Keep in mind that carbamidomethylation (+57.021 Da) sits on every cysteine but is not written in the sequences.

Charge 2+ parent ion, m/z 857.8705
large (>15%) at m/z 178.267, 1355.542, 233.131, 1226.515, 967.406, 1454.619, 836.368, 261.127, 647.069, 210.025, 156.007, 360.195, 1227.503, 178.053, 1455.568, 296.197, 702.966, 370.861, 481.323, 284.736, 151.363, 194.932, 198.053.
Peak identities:
233.131,a2
261.127,b2
296.197,b3-CH4SO
360.195,b3
836.368,y7
967.406,y8
1226.515,y10
1355.542,y11
1454.619,y12
Candidates:
* M[Oxidation]IVECVMNNATCTR	very likely, 90%
Taxon: Mus musculus

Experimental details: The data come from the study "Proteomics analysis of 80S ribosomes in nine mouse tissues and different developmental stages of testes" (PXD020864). This sample is of Mus musculus origin. Recorded for this sample: material: brain; time: adult; extract: 80S ribosome (monosome) proteins. Protein digestion was performed with trypsin. Setup: Orbitrap Fusion Lumos, HCD.